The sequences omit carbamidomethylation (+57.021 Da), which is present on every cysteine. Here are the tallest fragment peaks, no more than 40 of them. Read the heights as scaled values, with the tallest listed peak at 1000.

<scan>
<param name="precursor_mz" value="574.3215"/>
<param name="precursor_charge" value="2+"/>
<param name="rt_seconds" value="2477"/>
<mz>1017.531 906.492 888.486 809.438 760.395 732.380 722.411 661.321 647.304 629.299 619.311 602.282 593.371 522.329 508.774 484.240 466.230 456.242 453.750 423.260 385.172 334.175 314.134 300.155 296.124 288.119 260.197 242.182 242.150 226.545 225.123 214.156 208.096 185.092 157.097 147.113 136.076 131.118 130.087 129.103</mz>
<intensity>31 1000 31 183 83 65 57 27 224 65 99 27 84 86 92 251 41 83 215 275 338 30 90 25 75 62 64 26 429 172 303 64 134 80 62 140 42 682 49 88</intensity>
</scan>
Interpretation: IQPSEAVYLK (0.99)
Molecular formula: C53H86N12O16; Monoisotopic mass: 1146.6285 Da; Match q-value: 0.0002; Measured neutral mass: 1146.628 Da
Identified fragments:
129.103 → y1-H2O
130.087 → y1-NH3
136.076 → Imm-Y
147.113 → y1
157.097 → PS-CO internal
185.092 → PS internal
214.156 → a2
225.123 → b2-NH3
242.150 → b2
260.197 → y2
288.119 → SEA internal
296.124 → PSE-H2O internal
300.155 → EAV internal
314.134 → PSE internal
334.175 → AVY internal
385.172 → PSEA internal
423.260 → y3
453.750 → y8++
484.240 → PSEAV internal
508.774 → y9-H2O++
522.329 → y4
593.371 → y5
647.304 → PSEAVY internal
722.411 → y6
809.438 → y7
888.486 → y8-H2O
906.492 → y8
1017.531 → y9-NH3

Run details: Material from Fomitopsis pinicola was analysed. The proteins underwent trypsin digestion. Instrument | Orbitrap Exploris 480.